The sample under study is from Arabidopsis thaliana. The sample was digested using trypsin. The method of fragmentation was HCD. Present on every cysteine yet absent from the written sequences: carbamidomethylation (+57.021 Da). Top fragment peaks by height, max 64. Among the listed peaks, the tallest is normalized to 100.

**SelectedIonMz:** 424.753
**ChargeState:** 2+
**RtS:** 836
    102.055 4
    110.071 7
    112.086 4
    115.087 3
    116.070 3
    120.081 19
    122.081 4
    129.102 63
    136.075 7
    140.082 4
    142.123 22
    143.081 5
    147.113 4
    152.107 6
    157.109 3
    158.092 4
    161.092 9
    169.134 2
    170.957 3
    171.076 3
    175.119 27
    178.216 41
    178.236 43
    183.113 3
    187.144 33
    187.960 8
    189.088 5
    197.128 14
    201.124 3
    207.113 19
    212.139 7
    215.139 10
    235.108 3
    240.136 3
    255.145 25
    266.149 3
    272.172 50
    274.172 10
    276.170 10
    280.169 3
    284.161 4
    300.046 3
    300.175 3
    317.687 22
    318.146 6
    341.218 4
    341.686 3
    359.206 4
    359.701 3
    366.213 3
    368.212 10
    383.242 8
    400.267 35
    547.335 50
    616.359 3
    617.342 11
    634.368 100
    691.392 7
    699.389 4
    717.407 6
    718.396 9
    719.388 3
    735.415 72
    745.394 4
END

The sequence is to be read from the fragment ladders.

The precursor sits at m/z 424.753 with charge 2+, so the neutral mass is 847.491 Da.

Reading from the C-terminal end, the y series starts at water plus a proton (19.018):
y1 175.119: +156.101 = R
y2 272.172: +97.053 = P
y3 400.267: +128.095 = K
y4 547.335: +147.068 = F
y5 634.368: +87.033 = S
y6 735.415: +101.047 = T
Delta mass, final y ion to intact peptide (MH+): 113.08 = L/I

It matches ITSFKPR, which is 847.492 Da by calculation. These steps cannot tell L from I.

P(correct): 99%
Labelled peaks: 175.12: y1, 272.17: y2, 400.27: y3, 547.34: y4, 274.17: y4 2+, 634.37: y5, 317.69: y5 2+, 735.42: y6, 368.21: y6 2+, 215.14: b2, 157.11: y1-H2O, 158.09: y1-NH3, 255.15: y2-NH3, 383.24: y3-NH3, 616.36: y5-H2O, 617.34: y5-NH3, 717.41: y6-H2O, 359.21: y6-H2O 2+, 359.70: y6-NH3 2+, 197.13: b2-H2O, 284.16: b3-H2O, 280.17: b5-H2O 2+, 187.14: a2, 161.09: internal-TS-CO, 171.08: internal-TS-H2O, 189.09: internal-TS, 207.11: internal-SF-CO, 235.11: internal-SF, 276.17: internal-FK, 112.09: imm. R-NH3, 120.08: imm. F